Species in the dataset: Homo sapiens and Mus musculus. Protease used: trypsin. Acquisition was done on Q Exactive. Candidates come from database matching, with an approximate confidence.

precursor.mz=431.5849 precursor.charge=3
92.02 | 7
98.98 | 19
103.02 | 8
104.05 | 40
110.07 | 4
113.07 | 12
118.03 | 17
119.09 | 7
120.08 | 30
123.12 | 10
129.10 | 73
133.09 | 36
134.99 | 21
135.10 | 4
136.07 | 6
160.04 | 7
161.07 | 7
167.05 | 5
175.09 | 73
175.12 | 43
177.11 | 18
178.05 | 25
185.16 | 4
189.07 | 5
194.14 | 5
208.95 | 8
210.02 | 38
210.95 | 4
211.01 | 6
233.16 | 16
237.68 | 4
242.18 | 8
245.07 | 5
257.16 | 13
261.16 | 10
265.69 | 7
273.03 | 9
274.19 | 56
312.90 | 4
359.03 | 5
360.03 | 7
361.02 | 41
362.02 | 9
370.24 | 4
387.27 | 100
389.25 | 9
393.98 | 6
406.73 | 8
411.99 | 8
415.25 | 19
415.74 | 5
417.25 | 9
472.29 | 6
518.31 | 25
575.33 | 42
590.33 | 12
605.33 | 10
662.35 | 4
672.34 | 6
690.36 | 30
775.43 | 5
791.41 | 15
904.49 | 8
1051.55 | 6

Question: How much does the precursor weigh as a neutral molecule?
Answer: 1291.733 Da, from (m/z − 1.00728) × 3.

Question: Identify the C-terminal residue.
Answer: That is arginine (R).

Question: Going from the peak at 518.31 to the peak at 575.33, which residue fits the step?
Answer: The observed gap, 57.02, agrees with the residue mass of glycine (G), 57.02.

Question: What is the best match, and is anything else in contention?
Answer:
* IKFLTDGMLVR (high)

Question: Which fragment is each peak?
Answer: y3 (387.27) | y2 (274.19) | y1 (175.12) | y5 (575.33) | immonium M (104.05) | immonium F (120.08) | y6 (690.36) | y4 (518.31) | internal-FL-CO (233.16) | y7 (791.41) | y2-NH3 (257.16) | y10^2 (590.33) | internal-FL (261.16) | b3 (389.25) | y8 (904.49) | b2 (242.18) | internal-GM-CO (161.07) | y9 (1051.55) | y6-H2O (672.34) | b7 (775.43) | y3^2 (194.14) | internal-GM (189.07) | y3-NH3 (370.24)

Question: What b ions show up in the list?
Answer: b2, b3 and b7.

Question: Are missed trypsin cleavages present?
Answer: No cut occurred after K2, so the count is 1.

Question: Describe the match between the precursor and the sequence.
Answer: Expected m/z 431.5847; deviation +0.5 ppm.